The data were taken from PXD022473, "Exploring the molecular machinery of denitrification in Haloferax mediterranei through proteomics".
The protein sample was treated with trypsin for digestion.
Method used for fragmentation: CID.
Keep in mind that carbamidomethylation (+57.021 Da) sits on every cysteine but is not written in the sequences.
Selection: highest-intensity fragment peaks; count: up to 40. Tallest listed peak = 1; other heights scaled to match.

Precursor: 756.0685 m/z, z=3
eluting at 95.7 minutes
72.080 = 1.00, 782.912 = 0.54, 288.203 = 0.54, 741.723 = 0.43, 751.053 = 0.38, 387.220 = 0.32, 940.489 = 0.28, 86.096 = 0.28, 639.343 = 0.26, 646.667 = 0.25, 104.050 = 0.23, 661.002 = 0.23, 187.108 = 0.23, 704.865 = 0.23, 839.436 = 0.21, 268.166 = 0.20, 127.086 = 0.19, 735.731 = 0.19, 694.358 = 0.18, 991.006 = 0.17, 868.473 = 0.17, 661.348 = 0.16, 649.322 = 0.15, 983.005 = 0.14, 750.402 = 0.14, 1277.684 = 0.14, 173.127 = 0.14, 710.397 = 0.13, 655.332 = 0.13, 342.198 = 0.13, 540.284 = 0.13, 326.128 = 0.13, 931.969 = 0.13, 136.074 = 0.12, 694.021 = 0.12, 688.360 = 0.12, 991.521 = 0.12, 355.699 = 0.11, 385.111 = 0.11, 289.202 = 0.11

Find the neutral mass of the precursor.
2265.184 Da, found by subtracting 1.00728 from the m/z and multiplying the difference by 3.

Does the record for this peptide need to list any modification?
Yes. Modification list: carbamylation on K7.

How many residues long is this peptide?
21 residues long.

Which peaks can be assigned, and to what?
y2 +LR 288.203
y4 +HD 540.284
y6 +AV 710.397
y6^2 355.699
y7 +E 839.436
y11 1277.684
y11^2 639.343
y12^2 +M 704.865
y14^2 +GV 782.912
y15^2 +K[Carbamyl] 868.473
y17^2 +GS 940.489
y18^2 +T 991.006
b2 +VS 187.108
b4 +VT 387.220
y17-NH3^2 931.969
b3-H2O 268.166
b13-NH3^2 649.322
prec-NH3^3 750.402
imm. V 72.080
imm. L/I 86.096
imm. M 104.050

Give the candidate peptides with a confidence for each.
{"VSVTGSK[Carbamyl]GVMPEVIEAVHDLR": "strong"}

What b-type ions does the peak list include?
b2 and b4.

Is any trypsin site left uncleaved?
No missed cleavages.

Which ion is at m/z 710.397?
m/z 710.397 = y6; the last 6 residues (AVHDLR), charge 1+.